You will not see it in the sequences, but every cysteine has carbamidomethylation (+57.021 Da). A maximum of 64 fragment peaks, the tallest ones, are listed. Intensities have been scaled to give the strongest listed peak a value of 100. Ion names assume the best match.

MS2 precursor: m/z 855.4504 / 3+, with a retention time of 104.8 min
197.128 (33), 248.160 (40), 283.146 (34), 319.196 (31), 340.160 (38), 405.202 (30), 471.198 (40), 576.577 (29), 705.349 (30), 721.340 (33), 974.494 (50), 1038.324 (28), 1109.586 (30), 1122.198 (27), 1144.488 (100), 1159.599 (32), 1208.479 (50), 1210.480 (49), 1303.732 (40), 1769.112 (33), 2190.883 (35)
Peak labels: 248.160 (y2), 319.196 (y3), 1303.732 (y12), 471.198 (b4), 721.340 (b6), 1159.599 (y20-H2O²⁺), 340.160 (int. PNQ)
Proposed sequence: MPNQLHYTYLDTFGRPVLVATK (confidence 60%)

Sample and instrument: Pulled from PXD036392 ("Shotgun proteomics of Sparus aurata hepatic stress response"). Organism(s): Sparus aurata. Sample conditions: material: liver; trial: overcrowding; time: 54 days. Enzyme: trypsin. The peptides were measured on Q Exactive.